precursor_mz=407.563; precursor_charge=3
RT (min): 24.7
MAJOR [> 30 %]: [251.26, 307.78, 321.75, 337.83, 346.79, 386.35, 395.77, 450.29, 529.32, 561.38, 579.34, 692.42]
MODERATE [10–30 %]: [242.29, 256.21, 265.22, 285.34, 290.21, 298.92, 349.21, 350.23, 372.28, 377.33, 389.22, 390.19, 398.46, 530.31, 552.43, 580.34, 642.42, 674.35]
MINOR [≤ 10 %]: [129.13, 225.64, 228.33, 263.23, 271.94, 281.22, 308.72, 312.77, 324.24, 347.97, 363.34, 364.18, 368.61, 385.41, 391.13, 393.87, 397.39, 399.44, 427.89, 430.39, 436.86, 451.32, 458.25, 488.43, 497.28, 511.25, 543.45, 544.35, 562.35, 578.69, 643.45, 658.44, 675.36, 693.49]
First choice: VKDSVLETTTK
How sure: 0.99
Other possibilities: none found
Mods: none
Backbone bonds with an ion: 7 of 10
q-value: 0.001
Observed mass: 1219.667 Da
Residues whose order the peaks leave open: D3-S4, T9-K11
Matched peaks:
| m/z | ion |
|---|---|
| 349.21 | y3 |
| 450.29 | y4 |
| 225.64 | y4++ |
| 579.34 | y5 |
| 290.21 | y5++ |
| 692.42 | y6 |
| 346.79 | y6++ |
| 497.28 | y9++ |
| 561.38 | y10++ |
| 228.33 | b2 |
| 430.39 | b4 |
| 529.32 | b5 |
| 265.22 | b5++ |
| 642.42 | b6 |
| 321.75 | b6++ |
| 386.35 | b7++ |
| 436.86 | b8++ |
| 129.13 | y1-H2O |
| 281.22 | y5-H2O++ |
| 552.43 | y10-H2O++ |
| 256.21 | b5-H2O++ |
| 312.77 | b6-H2O++ |
| 377.33 | b7-H2O++ |
| 451.32 | y4 iso1 |
| 530.31 | b5 iso1 |
| 580.34 | y5 iso1 |
| 643.45 | b6 iso1 |
| 693.49 | y6 iso1 |

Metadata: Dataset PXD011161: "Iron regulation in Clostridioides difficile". Sample: Clostridioides difficile 050-P50-2011. Sample details: material: cells (cytoplasmic proteome); genotype: wild type; treatment: low iron; dose: 0.2 µM iron; time: exponential growth phase; medium: Clostridium difficile minimal medium (CDMM). Cleaved with trypsin. Fragmentation by CID; spectra measured on LTQ Orbitrap Elite. Fragment tolerance: 0.5 m/z.